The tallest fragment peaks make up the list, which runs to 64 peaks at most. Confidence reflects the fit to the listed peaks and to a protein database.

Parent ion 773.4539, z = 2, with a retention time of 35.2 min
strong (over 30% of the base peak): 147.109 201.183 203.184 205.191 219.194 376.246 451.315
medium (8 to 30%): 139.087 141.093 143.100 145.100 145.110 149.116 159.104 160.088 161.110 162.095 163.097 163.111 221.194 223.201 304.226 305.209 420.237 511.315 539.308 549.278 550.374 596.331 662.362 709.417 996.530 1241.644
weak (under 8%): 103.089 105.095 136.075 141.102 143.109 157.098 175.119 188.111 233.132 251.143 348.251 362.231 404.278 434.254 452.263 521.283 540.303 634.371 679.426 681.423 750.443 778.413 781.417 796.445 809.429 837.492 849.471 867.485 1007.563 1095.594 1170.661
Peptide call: [+304.2054]-AYGLSAEVK[+304.2054]
Estimated probability: 0.99
Modifications: an iTRAQ 8-plex tag on the N-terminus and an iTRAQ 8-plex tag on K9; Molecular formula: C56[13C]14H116N16[15N]2O20; Calculated mass: 1544.9024 Da; Mass error: -5.9 ppm; Intensity explained: 29%; Protein: Calponin-1 (CNN1, P51911); Position in protein: 11-19; Observed mass: 1544.893 Da; Specificity: one end was not made by the enzyme; Order not shown by the fragments: none
Fragment ions: 136.08 Y immonium | 305.21 cleaved tag | 348.25 a1 | 376.25 b1 | 451.32 y1 | 511.32 a2 | 539.31 b2 | 596.33 b3 | 679.43 y3 | 681.42 a4 | 709.42 b4 | 796.45 b5 | 837.49 y5 | 849.47 b6-H2O | 867.49 b6 | 996.53 b7 | 1095.59 b8 | 1170.66 y8

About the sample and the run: The sample originates from Homo sapiens. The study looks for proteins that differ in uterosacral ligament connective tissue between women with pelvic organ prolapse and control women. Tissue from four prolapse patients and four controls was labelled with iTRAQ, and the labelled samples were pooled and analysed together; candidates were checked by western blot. Recorded for this sample: material: uterosacral ligament connective tissue. The proteins had been digested by trypsin. The mass spectrometer was Q Exactive.